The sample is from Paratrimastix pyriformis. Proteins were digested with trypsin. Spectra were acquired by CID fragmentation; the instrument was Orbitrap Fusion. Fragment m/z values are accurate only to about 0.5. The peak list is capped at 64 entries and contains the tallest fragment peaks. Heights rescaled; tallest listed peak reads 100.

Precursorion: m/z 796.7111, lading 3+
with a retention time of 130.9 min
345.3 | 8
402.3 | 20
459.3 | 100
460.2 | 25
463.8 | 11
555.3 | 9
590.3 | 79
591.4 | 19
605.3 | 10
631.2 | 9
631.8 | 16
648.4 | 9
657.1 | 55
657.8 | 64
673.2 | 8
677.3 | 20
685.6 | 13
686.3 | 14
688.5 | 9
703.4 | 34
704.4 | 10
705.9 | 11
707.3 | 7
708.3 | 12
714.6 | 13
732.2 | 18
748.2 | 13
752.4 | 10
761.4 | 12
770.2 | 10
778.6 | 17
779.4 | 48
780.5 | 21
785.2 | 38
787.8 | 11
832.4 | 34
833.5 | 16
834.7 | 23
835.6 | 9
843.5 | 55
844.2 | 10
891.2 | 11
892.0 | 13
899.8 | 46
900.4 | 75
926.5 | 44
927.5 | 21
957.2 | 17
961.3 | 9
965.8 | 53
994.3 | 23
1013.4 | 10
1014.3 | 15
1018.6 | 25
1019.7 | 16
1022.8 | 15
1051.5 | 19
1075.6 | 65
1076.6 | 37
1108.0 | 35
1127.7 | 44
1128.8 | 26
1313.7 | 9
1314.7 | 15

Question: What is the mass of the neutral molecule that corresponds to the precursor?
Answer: The expression (m/z − 1.00728) × 3 evaluates to 2387.111 Da.

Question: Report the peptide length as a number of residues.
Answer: Residues: 20.

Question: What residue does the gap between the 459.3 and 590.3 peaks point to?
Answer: A difference of 131.0 is observed; it matches methionine (M), residue mass 131.0.

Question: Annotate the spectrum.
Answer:
345.3: y3
402.3: y4
459.3: y5
590.3: y6
703.4: y7
832.4: y8
1018.6: y10
1075.6: y11
688.5: y13²⁺
732.2: y14²⁺
708.3: b4
779.4: b5
926.5: b6
1013.4: b7
1127.7: b8
1313.7: b9
714.6: b11²⁺
843.5: b13²⁺
899.8: b14²⁺
965.8: b15²⁺
1022.8: b17²⁺
1051.5: b18²⁺
761.4: b5-H2O
686.3: b10²⁺ or y7-NH3
460.2: y5 M+1
591.4: y6 M+1
704.4: y7 M+1
780.5: b5 M+1
833.5: y8 M+1
927.5: b6 M+1
1019.7: y10 M+1
1076.6: y11 M+1
1128.8: b8 M+1

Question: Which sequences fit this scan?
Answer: (tmt)-YEDAAFSNWGGEEIMGGGIR (confident)

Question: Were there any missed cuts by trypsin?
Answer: No missed cleavages.